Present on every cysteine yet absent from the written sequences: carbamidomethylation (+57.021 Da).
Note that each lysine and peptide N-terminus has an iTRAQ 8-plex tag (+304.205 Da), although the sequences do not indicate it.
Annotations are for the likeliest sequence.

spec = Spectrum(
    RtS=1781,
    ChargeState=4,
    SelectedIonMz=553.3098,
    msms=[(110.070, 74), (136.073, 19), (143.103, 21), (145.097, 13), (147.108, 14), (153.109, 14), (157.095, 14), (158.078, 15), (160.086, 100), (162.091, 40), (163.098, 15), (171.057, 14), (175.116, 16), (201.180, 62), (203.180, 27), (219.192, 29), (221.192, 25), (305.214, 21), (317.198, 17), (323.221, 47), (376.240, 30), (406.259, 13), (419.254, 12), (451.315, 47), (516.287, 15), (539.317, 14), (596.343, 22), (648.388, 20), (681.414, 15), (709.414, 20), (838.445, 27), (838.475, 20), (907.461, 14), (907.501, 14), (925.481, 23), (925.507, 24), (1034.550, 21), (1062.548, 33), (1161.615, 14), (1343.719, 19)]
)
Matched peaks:
- imm(H), 110.070
- imm(Y), 136.073
- whole tag, 305.214
- y1, 451.315
- b2, 539.317
- b3, 596.343
- y3, 681.414
- b4, 709.414
- b5, 838.475
- b6, 925.481
- a7, 1034.550
- b7, 1062.548
- b8, 1161.615
- b10-H2O, 1343.719
ID: AYGIESHVLSPAETK - confident, 99%
PTMs: only the fixed ones
Precursor mass error: -4.7 ppm
Explained intensity: 36%
Bond coverage: 9 of 14
Source protein: Sarcosine dehydrogenase, mitochondrial (Sardh, Q99LB7)
Protein positions: 175-189

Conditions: Organism(s): Mus musculus. Sample conditions: material: cultured fibroblast cells; time: 24 h treatment; medium: DMEM with 10% fetal bovine serum; mixed in run: normal NIH-3T3 and Ras-transformed NIH-3T3 cells treated with vehicle (DMSO), geldanamycin, PU-H71 or pochoxime A. For digestion, trypsin was used. Data acquired on TripleTOF 5600.